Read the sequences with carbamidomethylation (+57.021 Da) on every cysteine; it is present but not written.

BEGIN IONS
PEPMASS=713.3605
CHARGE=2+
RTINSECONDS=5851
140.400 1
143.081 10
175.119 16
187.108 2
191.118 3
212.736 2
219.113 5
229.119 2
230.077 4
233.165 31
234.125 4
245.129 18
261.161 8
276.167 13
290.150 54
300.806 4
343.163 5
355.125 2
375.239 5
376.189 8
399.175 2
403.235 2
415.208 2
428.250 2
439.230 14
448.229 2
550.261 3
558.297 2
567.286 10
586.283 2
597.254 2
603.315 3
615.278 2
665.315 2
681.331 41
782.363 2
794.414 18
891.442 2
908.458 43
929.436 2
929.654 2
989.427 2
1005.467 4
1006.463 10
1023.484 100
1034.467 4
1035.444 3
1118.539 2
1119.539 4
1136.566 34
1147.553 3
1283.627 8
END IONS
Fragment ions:
b2	143.081
y1	175.119
int(AF-28)	191.118
int(AF)	219.113
int(ID)	229.119
int(DN)	230.077
int(FI-28)	233.165
int(FI)	261.161
y2	276.167
b3	290.150
int(IDN)	343.163
a4	375.239
int(FID)	376.189
b4	403.235
y3	439.230
y4-17	550.261
y4	567.286
b6-17	615.278
y5	681.331
y6	794.414
y7-17	891.442
y7	908.458
y8-18	1005.467
y8-17	1006.463
y8	1023.484
y9-17	1119.539
y9	1136.566
y10	1283.627
Candidate: AAFIDNLNQYTR 0.99
Formula: C63H96N18O20 | Precursor mass error: +1.1 ppm | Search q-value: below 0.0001 | Measured neutral mass: 1424.706 Da | Order not fixed by the main ion series: none

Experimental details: The sample analysed here came from Rattus norvegicus. Conditions of this sample: strain: Sprague-Dawley; material: liver; treatment: none (standard diet alone); dose: 0 mg/kg body weight; medium: standard diet; time: 12 weeks. The sample was digested using trypsin. Fragment spectra were generated by HCD and measured on Q Exactive.